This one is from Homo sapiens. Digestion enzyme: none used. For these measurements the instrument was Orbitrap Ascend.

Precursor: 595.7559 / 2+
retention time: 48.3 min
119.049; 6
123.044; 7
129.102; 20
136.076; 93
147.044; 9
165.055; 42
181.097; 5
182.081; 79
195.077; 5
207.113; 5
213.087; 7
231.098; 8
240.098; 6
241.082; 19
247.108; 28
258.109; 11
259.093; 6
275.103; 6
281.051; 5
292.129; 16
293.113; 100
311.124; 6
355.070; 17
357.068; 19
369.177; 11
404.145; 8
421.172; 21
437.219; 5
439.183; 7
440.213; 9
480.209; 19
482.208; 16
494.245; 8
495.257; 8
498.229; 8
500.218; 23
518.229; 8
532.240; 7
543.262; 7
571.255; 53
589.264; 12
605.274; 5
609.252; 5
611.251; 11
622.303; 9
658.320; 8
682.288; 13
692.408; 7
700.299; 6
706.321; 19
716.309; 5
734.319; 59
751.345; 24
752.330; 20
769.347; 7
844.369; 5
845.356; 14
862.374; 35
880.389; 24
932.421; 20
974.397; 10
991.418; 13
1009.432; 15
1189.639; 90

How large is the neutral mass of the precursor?
1189.497 Da = 2 × (m/z − 1.00728).

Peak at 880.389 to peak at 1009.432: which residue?
The separation is 129.043, consistent with glutamate (E) at residue mass 129.043.

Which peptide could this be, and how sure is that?
#1 EEKMAYQEY, 99%

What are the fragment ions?
136.076 immonium Y; 182.081 y1; 231.098 a2; 240.098 int. QE-H2O; 241.082 b2-H2O; 258.109 int. QE; 259.093 b2; 292.129 int. YQ; 293.113 y2-H2O; 311.124 y2; 369.177 b3-H2O; 421.172 y3-H2O; 439.183 y3; 494.245 int. KMAY; 500.218 b4-H2O; 518.229 b4; 571.255 b5-H2O; 589.264 b5; 734.319 b6-H2O; 752.330 b6; 862.374 b7-H2O; 880.389 b7; 932.421 y7; 991.418 b8-H2O; 1009.432 b8

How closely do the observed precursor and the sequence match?
The m/z should be 595.7553 in theory, so the error is +0.9 ppm.

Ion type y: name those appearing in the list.
y1, y2, y3 and y7.